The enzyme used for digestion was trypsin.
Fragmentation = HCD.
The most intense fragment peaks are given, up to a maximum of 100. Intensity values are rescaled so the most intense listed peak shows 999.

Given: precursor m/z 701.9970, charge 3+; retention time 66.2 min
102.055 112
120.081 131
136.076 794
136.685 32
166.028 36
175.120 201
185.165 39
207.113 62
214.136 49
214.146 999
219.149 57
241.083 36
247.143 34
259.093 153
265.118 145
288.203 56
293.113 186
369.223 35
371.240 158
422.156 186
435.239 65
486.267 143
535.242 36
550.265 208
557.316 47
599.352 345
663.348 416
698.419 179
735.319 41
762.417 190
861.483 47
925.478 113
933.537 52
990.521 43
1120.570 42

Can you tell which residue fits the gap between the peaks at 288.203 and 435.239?
The residue mass of methionine (M) with oxidation is 147.035, which matches the gap of 147.036.

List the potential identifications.
YEELAESVEEYVLDM[Oxidation]LR
Assignment confidence: 99%

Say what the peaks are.
* 102.055 = imm E
* 136.076 = imm Y
* 175.120 = y1
* 241.083 = EE-H2O internal
* 259.093 = EE internal
* 265.118 = a2
* 288.203 = y2
* 293.113 = b2
* 371.240 = y3-CH4SO
* 422.156 = b3
* 435.239 = y3
* 486.267 = y4-CH4SO
* 535.242 = b4
* 550.265 = y4
* 599.352 = y5-CH4SO
* 663.348 = y5
* 698.419 = y6-CH4SO
* 735.319 = b6
* 762.417 = y6
* 861.483 = y7-CH4SO
* 925.478 = y7
* 990.521 = y8-CH4SO

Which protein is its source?
Integrator complex subunit 1 (INTS1, Q8N201, Homo sapiens), residues 318 to 334.

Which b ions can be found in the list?
b2, b3, b4 and b6.

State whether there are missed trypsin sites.
None were missed.